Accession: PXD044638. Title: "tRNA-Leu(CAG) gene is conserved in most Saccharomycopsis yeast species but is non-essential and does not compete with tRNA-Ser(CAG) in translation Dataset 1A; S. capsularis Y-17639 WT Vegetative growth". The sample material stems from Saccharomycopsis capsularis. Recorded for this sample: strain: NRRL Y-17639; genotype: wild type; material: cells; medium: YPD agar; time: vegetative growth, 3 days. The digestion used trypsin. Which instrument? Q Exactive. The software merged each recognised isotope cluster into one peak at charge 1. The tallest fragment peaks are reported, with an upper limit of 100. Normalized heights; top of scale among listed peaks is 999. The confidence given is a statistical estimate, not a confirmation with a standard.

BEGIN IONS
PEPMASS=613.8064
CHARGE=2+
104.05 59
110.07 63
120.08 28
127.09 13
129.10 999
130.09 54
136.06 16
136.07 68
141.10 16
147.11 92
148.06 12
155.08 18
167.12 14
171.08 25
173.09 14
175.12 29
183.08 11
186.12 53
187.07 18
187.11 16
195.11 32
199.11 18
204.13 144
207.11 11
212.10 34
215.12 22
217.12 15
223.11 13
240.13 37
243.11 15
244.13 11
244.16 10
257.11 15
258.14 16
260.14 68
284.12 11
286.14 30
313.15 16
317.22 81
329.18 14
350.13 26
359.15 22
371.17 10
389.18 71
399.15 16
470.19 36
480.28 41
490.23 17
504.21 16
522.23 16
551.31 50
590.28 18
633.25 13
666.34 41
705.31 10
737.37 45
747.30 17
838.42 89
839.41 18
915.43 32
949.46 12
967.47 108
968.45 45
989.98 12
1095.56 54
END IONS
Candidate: MKETADAYLGK (0.99)
Modified residues: none | Theoretical neutral mass: 1225.6013 Da | Precursor mass error: -2.5 ppm | Explained intensity: 73% | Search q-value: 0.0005 | Order not shown by the fragments: none
Peaks accounted for: y1 147.11, y2 204.13, y3 317.22, y4 480.28, y5 551.31, y6 666.34, y7 737.37, y8 838.42, y9 967.47, y10 1095.56, b2 260.14, b3 389.18, b4 490.23, y1-H2O 129.10, y1-NH3 130.09, y2-H2O 186.12, y2-NH3 187.11, y9-H2O 949.46, b2-NH3 243.11, b3-H2O 371.17, internal-DAY 350.13, internal-TADA 359.15, imm. M 104.05, imm. Y 136.07